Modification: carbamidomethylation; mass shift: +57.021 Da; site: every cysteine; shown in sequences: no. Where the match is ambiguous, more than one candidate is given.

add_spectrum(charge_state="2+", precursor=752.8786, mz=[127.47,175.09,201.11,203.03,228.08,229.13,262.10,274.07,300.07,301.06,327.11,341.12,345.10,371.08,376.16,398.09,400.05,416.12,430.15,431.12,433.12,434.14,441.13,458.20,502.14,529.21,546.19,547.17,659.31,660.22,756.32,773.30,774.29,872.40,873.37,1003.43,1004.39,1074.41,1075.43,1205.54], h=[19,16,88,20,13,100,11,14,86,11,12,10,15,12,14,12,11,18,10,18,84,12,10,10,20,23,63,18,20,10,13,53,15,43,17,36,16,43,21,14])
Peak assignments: 262.10: y2 | 376.16: y3 | 433.12: y4 | 546.19: y5 | 659.31: y6 | 773.30: y7 | 872.40: y8 | 1003.43: y9 | 1074.41: y10 | 1205.54: y11 | 229.13: b2 | 300.07: b3 | 431.12: b4 | 502.14: b5 | 416.12: y4-NH3 | 529.21: y5-NH3 | 756.32: y7-NH3 | 201.11: a2 | 434.14: y4+i | 547.17: y5+i | 660.22: y6+i | 774.29: y7+i | 873.37: y8+i | 1004.39: y9+i | 1075.43: y10+i
Candidates:
1. DLAMAMVNILGNDK | 0.99
Monoisotopic mass: 1503.7425 Da
Precursor mass error: +0.1 ppm
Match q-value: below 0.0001
Protein match: UDP-glucose 4-epimerase (Tery_4630, Q10VX2)
Species: Trichodesmium erythraeum

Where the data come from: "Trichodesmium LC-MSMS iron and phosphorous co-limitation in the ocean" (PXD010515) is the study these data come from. Species sampled: Trichodesmium erythraeum IMS101. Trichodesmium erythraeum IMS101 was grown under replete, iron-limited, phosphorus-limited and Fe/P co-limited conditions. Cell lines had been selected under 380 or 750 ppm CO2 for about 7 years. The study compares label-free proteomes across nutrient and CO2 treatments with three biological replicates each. Experimental condition: strain: IMS101. Proteins were digested with trypsin. MS/MS acquired on Orbitrap Fusion. Expect fragment mass errors of up to 0.5 m/z.